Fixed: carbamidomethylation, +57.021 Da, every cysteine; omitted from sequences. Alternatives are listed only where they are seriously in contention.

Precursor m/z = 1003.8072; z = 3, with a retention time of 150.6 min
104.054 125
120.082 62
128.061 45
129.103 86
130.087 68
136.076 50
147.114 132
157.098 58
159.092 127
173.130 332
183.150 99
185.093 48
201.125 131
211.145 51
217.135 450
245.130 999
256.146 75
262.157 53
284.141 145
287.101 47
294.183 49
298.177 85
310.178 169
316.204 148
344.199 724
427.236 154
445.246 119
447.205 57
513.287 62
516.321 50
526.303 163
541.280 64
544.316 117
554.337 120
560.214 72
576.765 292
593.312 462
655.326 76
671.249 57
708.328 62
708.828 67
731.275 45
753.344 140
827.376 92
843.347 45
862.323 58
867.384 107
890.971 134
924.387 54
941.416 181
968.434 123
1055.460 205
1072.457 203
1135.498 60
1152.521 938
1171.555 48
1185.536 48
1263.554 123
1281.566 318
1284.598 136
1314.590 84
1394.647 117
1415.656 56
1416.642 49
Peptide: TVPFVPISGWNGDNMIEPSTNCPWYK
Conf.: 99%
Modifications: only the fixed ones | Chemical formula: C137H197N33O40S2 | Calculated monoisotopic mass: 3008.3837 Da | Mass error: +5.3 ppm | Bonds covered: 14 of 25 | Residues whose order the peaks leave open: T1-V2, P6-M15, P23-W24
What each peak is: 245.130 internal-PF | 1152.521 y9 | 344.199 internal-VPF | 593.312 y4 | 217.135 internal-PF-CO | 173.130 a2 | 1281.566 y10 | 576.765 y9²⁺ | 1055.460 y8 | 310.178 y2 | 526.303 b5-H2O | 427.236 b4-H2O | 284.141 internal-PW | 753.344 y5 | 147.114 y1 | 201.125 b2 | 159.092 imm W | 104.054 imm M | 1263.554 y10-H2O | 968.434 y7 | 554.337 internal-PFVPI | 445.246 b4 | 544.316 b5 | 1394.647 y11 | 867.384 y6 | 183.150 internal-PI-CO | 129.103 y1-H2O | 298.177 b3 | 655.326 internal-PISGWN | 256.146 internal-PW-CO | 560.214 internal-PSTNC | 130.087 y1-NH3 | 541.280 internal-PISGW | 120.082 imm F | 1135.498 y9-NH3 | 157.098 internal-PS-CO | 447.205 internal-PWY | 211.145 internal-PI | 136.076 imm Y | 516.321 a5 | 185.093 internal-PS | 287.101 internal-NGD

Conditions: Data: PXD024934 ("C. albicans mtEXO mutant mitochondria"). The sample comes from Candida albicans. Recorded for this sample: material: isolated mitochondria; extract: FASP trypsin digest. The proteins had been digested by trypsin. Mass spectrometer LTQ Orbitrap Elite, fragmentation HCD.